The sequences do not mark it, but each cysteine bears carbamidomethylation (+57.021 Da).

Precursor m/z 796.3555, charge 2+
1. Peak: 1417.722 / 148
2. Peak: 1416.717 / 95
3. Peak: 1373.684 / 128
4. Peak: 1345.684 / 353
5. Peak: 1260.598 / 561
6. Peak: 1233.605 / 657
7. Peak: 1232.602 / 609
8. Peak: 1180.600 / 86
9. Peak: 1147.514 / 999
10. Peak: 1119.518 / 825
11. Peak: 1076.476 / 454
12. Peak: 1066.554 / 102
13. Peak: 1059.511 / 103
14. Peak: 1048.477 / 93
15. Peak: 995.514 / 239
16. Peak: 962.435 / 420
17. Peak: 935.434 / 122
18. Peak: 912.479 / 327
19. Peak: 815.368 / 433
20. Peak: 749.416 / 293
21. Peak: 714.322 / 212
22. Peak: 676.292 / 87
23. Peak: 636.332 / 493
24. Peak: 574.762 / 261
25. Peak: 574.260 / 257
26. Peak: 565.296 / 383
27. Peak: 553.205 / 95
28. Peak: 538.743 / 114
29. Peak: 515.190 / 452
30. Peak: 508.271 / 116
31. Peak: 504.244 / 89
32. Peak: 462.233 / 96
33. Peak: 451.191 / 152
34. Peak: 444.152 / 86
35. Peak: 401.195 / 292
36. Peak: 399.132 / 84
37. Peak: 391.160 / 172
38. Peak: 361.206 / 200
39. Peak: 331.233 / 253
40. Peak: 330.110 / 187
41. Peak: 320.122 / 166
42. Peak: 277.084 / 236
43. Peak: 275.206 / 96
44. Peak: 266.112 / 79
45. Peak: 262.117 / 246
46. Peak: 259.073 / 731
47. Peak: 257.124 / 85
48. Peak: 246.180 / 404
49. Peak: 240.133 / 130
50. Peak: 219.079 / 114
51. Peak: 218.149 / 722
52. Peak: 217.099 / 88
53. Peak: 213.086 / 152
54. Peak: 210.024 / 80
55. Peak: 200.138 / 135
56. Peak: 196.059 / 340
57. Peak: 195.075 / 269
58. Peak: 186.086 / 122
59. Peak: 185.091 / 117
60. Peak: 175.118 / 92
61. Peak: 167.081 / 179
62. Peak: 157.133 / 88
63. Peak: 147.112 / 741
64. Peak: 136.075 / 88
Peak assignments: 147.112 [y(1)], 246.180 [y(2)], 361.206 [y(3)], 508.271 [y(4)], 565.296 [y(5)], 636.332 [y(6)], 749.416 [y(7)], 912.479 [y(8)], 1059.511 [y(9)], 277.084 [b(2)], 995.514 [y(9)-CH4SO], 1066.554 [y(10)-CH4SO], 1180.600 [y(11)-CH4SO], 213.086 [b(2)-CH4SO], 259.073 [b(2)-H2O], 330.110 [b(3)-H2O], 444.152 [b(4)-H2O], 515.190 [b(5)-H2O], 320.122 [a(3)], 257.124 [internal ANA], 391.160 [internal AGFD], 136.075 [immonium Y]
Possible sequences:
1. EM(+15.99)ANAM(+15.99)YLAGFDVK, very strong
Monoisotopic mass: 1590.7058 Da; Precursor mass error: -5.9 ppm; Bond coverage: 10 of 13; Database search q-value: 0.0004; Protein's organism: Flavobacterium johnsoniae

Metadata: The sample was obtained from Flavobacterium johnsoniae UW101. Sample details: strain: UW101; material: soluble fraction; extract: SDS-PAGE gel bands, trypsin digest. The sample was digested using trypsin. MS instrument: Orbitrap Fusion Lumos.